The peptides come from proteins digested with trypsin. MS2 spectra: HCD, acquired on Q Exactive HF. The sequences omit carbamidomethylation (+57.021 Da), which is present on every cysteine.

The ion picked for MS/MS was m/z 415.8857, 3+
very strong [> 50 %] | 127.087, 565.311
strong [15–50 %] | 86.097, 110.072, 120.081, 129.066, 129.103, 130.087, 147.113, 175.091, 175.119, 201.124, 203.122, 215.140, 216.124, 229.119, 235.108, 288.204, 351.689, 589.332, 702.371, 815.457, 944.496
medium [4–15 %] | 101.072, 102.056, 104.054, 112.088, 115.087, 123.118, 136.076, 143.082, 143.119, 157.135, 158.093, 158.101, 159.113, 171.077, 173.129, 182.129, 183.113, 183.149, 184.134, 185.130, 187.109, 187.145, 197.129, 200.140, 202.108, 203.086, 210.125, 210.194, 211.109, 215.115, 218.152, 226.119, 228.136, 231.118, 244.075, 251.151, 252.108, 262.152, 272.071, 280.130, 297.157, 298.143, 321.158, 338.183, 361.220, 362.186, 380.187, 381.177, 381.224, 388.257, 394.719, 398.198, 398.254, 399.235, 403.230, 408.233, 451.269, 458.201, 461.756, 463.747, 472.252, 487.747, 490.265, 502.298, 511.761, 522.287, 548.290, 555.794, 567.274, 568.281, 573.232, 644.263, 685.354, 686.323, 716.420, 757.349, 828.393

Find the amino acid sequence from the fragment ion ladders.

For the precursor at m/z 415.8857 in charge state 3+, the neutral mass is 1244.635 Da.

y ladder, read from the C-terminal end, beginning with water plus a proton (19.018):
y1 175.119: +156.101 = R
y2 338.183: +163.064 = Y
y3 451.269: +113.086 = L/I
y4 565.311: +114.042 = N
y5 702.371: +137.060 = H
y6 815.457: +113.086 = L/I
y7 944.496: +129.039 = E
Going from the last y ion to the whole peptide (MH+): 301.15 = an unassigned stretch

Putting the steps together: <gap 301.15>ELHNLYR. This is not a full sequence. I and L are not distinguished.

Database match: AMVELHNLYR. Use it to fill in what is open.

AMV accounts for the 301.15 gap (calc. 301.146).
The whole peptide comes to 1244.634 Da, against 1244.635 measured.

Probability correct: 99%
Fragment annotation: 86.097: immonium L/I, 102.056: immonium E, 104.054: immonium M, 110.072: immonium H, 112.088: immonium R-NH3, 136.076: immonium Y, 158.093: y(1)-NH3+, 175.091: a(2)+, 175.119: y(1)+, 203.086: b(2)+, 321.158: y(2)-NH3+, 338.183: y(2)+, 351.689: y(5)++, 398.198: b(7)++, 408.233: y(6)++, 451.269: y(3)+, 463.747: y(7)-H2O++, 522.287: y(8)++, 548.290: y(4)-NH3+, 565.311: y(4)+, 685.354: y(5)-NH3+, 702.371: y(5)+, 815.457: y(6)+, 944.496: y(7)+